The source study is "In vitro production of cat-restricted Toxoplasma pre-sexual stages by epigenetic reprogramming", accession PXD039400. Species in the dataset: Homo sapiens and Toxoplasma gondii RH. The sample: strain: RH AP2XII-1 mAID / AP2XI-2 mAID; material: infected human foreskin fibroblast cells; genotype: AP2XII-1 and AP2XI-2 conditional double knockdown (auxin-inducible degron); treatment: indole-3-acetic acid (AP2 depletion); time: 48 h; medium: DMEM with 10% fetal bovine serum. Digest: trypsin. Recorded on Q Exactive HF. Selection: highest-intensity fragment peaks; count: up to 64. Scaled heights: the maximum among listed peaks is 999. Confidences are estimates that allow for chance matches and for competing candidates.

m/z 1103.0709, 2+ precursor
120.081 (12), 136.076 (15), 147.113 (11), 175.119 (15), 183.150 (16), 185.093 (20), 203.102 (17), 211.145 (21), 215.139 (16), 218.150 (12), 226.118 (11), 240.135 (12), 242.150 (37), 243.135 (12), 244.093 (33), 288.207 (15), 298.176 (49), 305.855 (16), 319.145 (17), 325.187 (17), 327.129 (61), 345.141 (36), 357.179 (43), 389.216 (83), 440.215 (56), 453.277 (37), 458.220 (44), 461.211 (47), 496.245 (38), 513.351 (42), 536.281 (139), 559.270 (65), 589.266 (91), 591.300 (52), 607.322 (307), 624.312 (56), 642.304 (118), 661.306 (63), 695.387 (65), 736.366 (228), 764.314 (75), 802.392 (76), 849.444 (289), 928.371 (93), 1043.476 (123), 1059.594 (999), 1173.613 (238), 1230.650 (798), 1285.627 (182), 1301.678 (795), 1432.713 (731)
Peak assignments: 147.113 y1, 218.150 y2, 389.216 y4, 536.281 y5, 607.322 y6, 736.366 y7, 849.444 y8, 1059.594 y10, 1173.613 y11, 1230.650 y12, 1301.678 y13, 1432.713 y14, 203.102 b2, 559.270 b5, 185.093 b2-H2O, 298.176 b3-H2O, 642.304 b6-H2O, 183.150 internal-PI-CO, 211.145 internal-PI, 215.139 internal-TI, 242.150 internal-IQ, 243.135 internal-LE, 244.093 internal-QD, 325.187 internal-NPI, 327.129 internal-QDT-H2O, 345.141 internal-QDT, 357.179 internal-IQD, 120.081 imm. F
Possible sequences:
1. TTIQDTIMAGNPILEAFGNAK - very strong
Modifications: none; Theoretical neutral mass: 2204.1147 Da; Explained intensity: 81%; Bonds covered: 14 of 20; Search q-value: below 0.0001; From protein: Myosin-B/C (O00936); Measured neutral mass: 2204.127 Da; Order not fixed by the main ion series: I3-D5, T6-I7, P12-I13, G18-N19